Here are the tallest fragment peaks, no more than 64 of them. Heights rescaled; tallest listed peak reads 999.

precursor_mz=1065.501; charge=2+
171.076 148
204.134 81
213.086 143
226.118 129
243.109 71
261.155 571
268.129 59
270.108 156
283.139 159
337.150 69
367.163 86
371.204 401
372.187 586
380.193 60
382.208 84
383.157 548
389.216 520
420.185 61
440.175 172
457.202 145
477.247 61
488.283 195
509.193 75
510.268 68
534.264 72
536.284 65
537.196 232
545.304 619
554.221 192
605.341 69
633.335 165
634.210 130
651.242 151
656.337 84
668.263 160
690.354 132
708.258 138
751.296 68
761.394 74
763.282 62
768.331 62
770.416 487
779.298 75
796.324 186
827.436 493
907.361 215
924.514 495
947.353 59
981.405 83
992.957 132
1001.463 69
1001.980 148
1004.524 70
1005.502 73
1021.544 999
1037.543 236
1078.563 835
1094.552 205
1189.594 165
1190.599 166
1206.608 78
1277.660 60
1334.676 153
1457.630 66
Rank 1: GAPGP[Oxidation]DGNNGAQGPPGPQGVQGGK
Confidence: 0.50
Not ruled out: GAP[Oxidation]GPDGNNGAQGPPGPQGVQGGK [0.10]
Precursor neutral mass: 2128.987 Da
Fragment matches, assuming the first:
mz,ion
204.13,y(2)
261.16,y(3)
389.22,y(4)
488.28,y(5)
545.30,y(6)
770.42,y(8)
827.44,y(9)
1021.54,y(11)
1078.56,y(12)
1277.66,y(14)
1334.68,y(15)
1001.46,y(22)(2+)
226.12,b(3)
283.14,b(4)
796.32,b(9)
1457.63,b(17)
371.20,y(4)-H2O
372.19,y(4)-NH3
656.34,y(7)-NH3
1004.52,y(11)-NH3
1189.59,y(13)-NH3
992.96,y(22)-NH3(2+)
779.30,b(9)-NH3
907.36,b(11)-NH3
768.33,a(9)
171.08,internal GP[Oxidation]
243.11,internal NGA
268.13,internal PGP[Oxidation]
380.19,internal QGPP
382.21,internal PQGV
383.16,internal PGP[Oxidation]D
440.18,internal PGP[Oxidation]DG
477.25,internal PPGPQ
510.27,internal PQGVQ
534.26,internal PPGPQG
536.28,internal PGPQGV
554.22,internal PGP[Oxidation]DGN
1190.60,y(13)-NH3 13C

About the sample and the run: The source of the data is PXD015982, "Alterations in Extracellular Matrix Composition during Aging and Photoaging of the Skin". The origin of the sample is Homo sapiens. The sample: material: skin, forearm (sun-exposed); extract: insoluble ECM fraction (CNBr digest). Proteolysis was carried out with trypsin. The peptide ions were fragmented by HCD; the mass spectrometer was LTQ Orbitrap Velos.